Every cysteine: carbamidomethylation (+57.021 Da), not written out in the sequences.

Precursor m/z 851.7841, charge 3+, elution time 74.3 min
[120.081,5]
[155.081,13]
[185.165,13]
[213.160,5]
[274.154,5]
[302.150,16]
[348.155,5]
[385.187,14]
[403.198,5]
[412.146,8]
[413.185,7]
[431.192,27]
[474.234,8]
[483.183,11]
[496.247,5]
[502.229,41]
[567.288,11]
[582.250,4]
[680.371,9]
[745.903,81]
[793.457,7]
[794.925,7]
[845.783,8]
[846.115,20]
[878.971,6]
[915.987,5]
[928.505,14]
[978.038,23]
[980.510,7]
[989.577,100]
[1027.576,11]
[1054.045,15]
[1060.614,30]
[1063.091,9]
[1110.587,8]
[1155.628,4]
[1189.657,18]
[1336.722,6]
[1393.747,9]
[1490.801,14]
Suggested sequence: QDGQAVVVETLTTIQGERPWLGR
Chance of being right: 90%
Modified residues: none; Formula: C111H181N33O36; Theoretical neutral mass: 2552.3347 Da; Precursor mass error: -1.7 ppm; Matched intensity: 19%; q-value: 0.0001; Measured neutral mass: 2552.330 Da; Order taken from the database: Q1-D2, G3-Q4, E9-R23
Peak identities: {"b4-NH3": 412.146, "b5-NH3": 483.183, "b6-NH3": 582.250, "parent-H2O+++": 845.783, "parent-NH3+++": 846.115, "y15++": 878.971, "y16++": 928.505, "y17++": 978.038, "y18++": 1027.576, "y19++": 1063.091, "y21++": 1155.628}

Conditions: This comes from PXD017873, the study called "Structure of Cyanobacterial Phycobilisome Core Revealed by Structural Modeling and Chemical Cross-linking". The sample was obtained from Synechocystis sp. PCC 6803 substr. GT-S. The protein sample was treated with trypsin for digestion. Instrument: Q Exactive HF.